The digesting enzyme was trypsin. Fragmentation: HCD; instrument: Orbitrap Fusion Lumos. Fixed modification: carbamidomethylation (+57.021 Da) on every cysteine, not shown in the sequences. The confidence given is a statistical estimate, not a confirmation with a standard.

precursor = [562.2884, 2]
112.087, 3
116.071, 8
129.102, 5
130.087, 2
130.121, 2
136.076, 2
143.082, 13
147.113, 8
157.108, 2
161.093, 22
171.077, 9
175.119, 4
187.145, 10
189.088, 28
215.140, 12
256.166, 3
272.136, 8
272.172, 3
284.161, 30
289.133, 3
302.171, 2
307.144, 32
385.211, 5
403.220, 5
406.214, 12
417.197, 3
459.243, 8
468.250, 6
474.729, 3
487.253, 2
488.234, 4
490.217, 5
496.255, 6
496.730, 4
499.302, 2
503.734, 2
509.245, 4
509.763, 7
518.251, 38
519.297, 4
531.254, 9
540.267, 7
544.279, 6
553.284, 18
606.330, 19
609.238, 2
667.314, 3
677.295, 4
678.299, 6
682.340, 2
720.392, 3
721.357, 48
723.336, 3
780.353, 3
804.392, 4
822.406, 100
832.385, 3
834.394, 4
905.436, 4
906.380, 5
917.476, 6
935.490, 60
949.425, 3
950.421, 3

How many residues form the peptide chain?
10 residues.

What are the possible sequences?
1) STLTDSLVCK [99%]

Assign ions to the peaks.
y1-H2O at 129.102, y1-NH3 at 130.087, y1 at 147.113, a2 at 161.093, b2-H2O at 171.077, internal TL-CO at 187.145, b2 at 189.088, internal TL at 215.140, b3-H2O at 284.161, y2-H2O at 289.133, b3 at 302.171, y2 at 307.144, b4-H2O at 385.211, b4 at 403.220, y3 at 406.214, internal LTDS at 417.197, y8-H2O^2 at 459.243, y8^2 at 468.250, y9-H2O^2 at 509.763, b5 at 518.251, y4 at 519.297, prec-H2O^2 at 553.284, y5 at 606.330, y6 at 721.357, y7-H2O at 804.392, y7 at 822.406, y8-H2O at 917.476, y8 at 935.490

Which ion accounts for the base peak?
Peak at m/z 822.406, assigned y7: the last 7 residues (TDSLVCK), charge 1+.

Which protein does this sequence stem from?
Elongation factor 2 (Eef2, P58252), residues 33 to 42.

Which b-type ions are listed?
b2, b3, b4 and b5.